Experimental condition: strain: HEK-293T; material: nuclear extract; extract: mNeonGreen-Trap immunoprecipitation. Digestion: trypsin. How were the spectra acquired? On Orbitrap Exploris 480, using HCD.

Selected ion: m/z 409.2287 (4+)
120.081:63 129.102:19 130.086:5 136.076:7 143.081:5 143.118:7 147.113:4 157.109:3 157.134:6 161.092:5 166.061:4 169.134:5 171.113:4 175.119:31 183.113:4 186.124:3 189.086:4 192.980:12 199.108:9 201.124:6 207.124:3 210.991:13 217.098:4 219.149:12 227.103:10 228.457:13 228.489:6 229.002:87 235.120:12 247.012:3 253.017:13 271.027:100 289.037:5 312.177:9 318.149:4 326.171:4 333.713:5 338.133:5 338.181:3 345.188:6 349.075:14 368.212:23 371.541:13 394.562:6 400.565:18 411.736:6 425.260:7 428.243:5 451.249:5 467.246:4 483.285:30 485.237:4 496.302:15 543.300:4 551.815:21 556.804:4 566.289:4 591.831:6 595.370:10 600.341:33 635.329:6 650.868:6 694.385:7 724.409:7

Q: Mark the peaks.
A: 175.119 = y1+ | 333.713 = y5++ | 483.285 = y8++ | 551.815 = y9++ | 368.212 = y9+++ | 600.341 = y10++ | 400.565 = y10+++ | 650.868 = y11++ | 694.385 = y12++ | 157.109 = y1-H2O+ | 543.300 = y9-NH3++ | 591.831 = y10-NH3++ | 219.149 = a2+ | 120.081 = imm F

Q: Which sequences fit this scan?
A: VFSTPHGLEVHVRR - 0.99

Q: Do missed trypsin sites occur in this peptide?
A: 1 missed, following R13.

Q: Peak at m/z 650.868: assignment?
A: What appears at m/z 650.868 is y11++, namely the last 11 residues (TPHGLEVHVRR), charge 2+.

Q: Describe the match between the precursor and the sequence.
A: Calculated m/z: 409.2285; error: +0.5 ppm.